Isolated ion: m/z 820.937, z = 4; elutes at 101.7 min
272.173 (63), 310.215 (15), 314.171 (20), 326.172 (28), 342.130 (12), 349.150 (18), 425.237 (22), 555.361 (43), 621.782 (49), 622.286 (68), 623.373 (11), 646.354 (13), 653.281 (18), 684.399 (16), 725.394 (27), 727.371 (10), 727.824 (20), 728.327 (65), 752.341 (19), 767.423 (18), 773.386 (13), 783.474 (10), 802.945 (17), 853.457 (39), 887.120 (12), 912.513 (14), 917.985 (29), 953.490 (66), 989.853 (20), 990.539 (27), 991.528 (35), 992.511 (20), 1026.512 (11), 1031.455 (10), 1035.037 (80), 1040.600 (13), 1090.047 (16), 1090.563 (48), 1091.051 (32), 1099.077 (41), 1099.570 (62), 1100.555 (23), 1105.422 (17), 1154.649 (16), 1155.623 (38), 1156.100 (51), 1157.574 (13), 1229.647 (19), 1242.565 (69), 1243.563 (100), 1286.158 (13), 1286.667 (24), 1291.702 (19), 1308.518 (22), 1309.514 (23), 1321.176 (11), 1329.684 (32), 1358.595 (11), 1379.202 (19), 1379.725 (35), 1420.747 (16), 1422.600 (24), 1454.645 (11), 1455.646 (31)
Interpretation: VVDPIVSNFLQSFETAIEHNKEVEPLLGR
ID confidence: very strong
Modified residues: none | Monoisotopic mass: 3279.7139 Da | Explained intensity: 49% | Bonds covered: 20 of 28
Peak annotations:
555.361 y5
684.399 y6
783.474 y7
912.513 y8
1040.600 y9
1154.649 y10
1291.702 y11
646.354 y11²⁺
1420.747 y12
767.423 y13²⁺
802.945 y14²⁺
853.457 y15²⁺
917.985 y16²⁺
991.528 y17²⁺
1035.037 y18²⁺
1099.077 y19²⁺
1155.623 y20²⁺
1286.158 y22²⁺
1329.684 y23²⁺
1379.202 y24²⁺
989.853 y26³⁺
314.171 b3
623.373 b6
1026.512 y18-NH3²⁺
1090.047 y19-H2O²⁺
1090.563 y19-NH3²⁺
1321.176 y23-NH3²⁺
953.490 b9-H2O
326.172 internal DPI
349.150 internal SNF
425.237 internal VDPI
1099.570 y19²⁺ isotope
1286.667 y22²⁺ isotope

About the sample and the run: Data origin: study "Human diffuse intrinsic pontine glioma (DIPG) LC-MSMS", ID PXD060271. Source species: Homo sapiens. Conditions of this sample: material: cells; extract: anti-Flag immunoprecipitation. Digested with trypsin. Spectra were acquired by HCD fragmentation; the instrument was Q Exactive HF.